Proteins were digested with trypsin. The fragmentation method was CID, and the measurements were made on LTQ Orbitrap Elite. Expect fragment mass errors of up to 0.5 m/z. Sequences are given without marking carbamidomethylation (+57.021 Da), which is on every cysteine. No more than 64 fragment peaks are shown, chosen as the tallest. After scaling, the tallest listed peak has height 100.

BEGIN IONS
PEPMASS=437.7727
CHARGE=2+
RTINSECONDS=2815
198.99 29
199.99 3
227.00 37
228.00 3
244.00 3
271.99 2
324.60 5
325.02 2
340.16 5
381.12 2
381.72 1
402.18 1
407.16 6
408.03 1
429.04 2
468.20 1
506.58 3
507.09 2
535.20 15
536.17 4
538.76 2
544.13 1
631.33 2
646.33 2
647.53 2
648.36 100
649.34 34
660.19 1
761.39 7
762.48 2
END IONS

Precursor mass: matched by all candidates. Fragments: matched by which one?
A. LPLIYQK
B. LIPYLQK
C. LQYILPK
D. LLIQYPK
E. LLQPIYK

Selected: D, LLIQYPK. Ion types: b and y; matched: 3 for A, 5 for B, 4 for C, 11 for D and 5 for E.

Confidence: very strong, 99%
Peak labels:
648.36 y(5)
227.00 b(2)
649.34 y(5) iso1
198.99 a(2)
535.20 y(4)
761.39 y(6)
407.16 y(3)
340.16 b(3)
324.60 y(5)++
536.17 y(4) iso1
244.00 y(2)
762.48 y(6) iso1
631.33 b(5)
408.03 y(3) iso1